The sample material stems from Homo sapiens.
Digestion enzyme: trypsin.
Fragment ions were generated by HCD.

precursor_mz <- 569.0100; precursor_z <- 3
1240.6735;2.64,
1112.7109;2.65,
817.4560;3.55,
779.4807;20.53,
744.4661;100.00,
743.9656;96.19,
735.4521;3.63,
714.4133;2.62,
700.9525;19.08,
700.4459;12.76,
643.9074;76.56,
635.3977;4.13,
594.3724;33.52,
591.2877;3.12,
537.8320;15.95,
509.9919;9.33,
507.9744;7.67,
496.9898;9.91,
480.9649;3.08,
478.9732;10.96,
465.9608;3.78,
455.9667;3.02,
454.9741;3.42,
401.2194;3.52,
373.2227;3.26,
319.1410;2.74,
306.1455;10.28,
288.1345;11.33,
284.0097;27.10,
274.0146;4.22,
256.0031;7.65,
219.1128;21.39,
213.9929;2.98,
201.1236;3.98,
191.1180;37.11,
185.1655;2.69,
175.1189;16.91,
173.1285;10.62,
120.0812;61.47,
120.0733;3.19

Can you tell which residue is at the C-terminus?
R, arginine.

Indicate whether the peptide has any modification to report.
None to report.

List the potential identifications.
FASIVIANGRLLFKR
Assignment confidence: highly likely, 90%

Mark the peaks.
y(13)(2+) isotope 744.4661
y(13)(2+) 743.9656
y(11)(2+) 643.9074
imm. F 120.0812
a(2) 191.1180
y(10)(2+) 594.3724
b(2) 219.1128
y(14)(2+) 779.4807
y(12)(2+) isotope 700.9525
y(1) 175.1189
y(9)(2+) 537.8320
y(12)(2+) 700.4459
b(3)-H2O 288.1345
int. SI-CO 173.1285
b(3) 306.1455
y(11)-NH3(2+) 635.3977
int. SI 201.1236
y(13)-NH3(2+) 735.4521
b(4)-H2O 401.2194

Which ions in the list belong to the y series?
y1, y9, y10, y11, y12, y13 and y14.

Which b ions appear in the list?
b2 and b3.